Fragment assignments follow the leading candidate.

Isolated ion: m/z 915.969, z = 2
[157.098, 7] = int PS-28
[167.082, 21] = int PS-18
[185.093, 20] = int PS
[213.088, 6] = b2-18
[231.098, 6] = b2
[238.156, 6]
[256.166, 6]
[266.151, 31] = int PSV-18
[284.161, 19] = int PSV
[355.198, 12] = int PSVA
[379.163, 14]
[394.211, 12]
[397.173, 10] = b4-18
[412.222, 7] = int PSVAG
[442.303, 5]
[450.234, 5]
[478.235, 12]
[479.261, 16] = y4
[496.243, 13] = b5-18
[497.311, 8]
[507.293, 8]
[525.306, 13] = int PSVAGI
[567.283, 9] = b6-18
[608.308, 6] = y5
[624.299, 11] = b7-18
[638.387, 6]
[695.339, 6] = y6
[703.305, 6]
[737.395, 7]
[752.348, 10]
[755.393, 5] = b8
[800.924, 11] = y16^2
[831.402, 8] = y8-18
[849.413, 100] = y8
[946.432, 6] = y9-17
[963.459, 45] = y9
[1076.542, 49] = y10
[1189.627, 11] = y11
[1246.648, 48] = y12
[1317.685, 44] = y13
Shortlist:
1. ETPSVAGIINPGSEGFQK	0.99
PTMs: none; Formula: C80H127N21O28; Monoisotopic mass: 1829.9159 Da; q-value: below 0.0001; Residues whose order the peaks leave open: E1-T2, P3-V5, P11-G12, G15-K18

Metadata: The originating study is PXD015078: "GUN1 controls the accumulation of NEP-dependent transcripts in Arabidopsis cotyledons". The sample material stems from Arabidopsis thaliana. Experimental condition: strain: Col-0; genotype: wild type; material: seedlings (cotyledons); treatment: none (no lincomycin); time: 6 days after sowing; extract: soluble protein fraction. For digestion, trypsin was used. For these measurements the instrument was Q Exactive.